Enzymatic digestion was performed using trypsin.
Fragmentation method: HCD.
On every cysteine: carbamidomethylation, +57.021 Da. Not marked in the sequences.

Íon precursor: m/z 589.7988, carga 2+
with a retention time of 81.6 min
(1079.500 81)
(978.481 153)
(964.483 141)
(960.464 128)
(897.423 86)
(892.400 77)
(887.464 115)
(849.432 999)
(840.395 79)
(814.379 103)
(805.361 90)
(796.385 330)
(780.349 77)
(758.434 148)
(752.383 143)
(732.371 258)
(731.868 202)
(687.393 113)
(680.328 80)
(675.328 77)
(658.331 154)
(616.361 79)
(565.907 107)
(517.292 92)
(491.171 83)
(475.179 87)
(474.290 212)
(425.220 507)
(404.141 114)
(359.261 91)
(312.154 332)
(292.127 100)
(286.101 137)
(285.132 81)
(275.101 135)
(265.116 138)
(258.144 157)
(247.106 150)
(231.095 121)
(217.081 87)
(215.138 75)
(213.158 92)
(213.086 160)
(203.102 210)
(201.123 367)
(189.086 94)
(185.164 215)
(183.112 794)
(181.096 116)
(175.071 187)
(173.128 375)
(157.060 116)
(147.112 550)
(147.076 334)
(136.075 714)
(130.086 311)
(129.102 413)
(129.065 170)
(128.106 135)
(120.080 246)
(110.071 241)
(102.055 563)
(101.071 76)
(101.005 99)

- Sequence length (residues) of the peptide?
  A total of 10 residues.

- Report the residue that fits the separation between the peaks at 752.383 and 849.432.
  The two peaks differ by 97.049; this matches proline (P), residue mass 97.053.

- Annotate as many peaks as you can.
  y1 +K at 147.11 | y3 +LV at 359.26 | y4 +D at 474.29 | y6 +YN[Deamidated] at 752.38 | y7 +P at 849.43 | y7^2 at 425.22 | y8 +E at 978.48 | b2 +VT at 201.12 | y1-H2O at 129.10 | y1-NH3 at 130.09 | y8-H2O at 960.46 | b2-H2O at 183.11 | b3-H2O at 312.15 | a2 at 173.13 | internal-LV-CO at 185.16 | internal-TE-CO at 203.10 | internal-TE-H2O at 213.09 | internal-LV at 213.16 | internal-TE at 231.10 | Imm-E at 102.06 | Imm-Y at 136.08

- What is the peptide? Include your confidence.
  VTEPYN[Deamidated]DLVK
Estimated confidence: firm, 99%

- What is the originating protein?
  Metal transporter CNNM4 (CNNM4, Q6P4Q7), residues 347 to 356.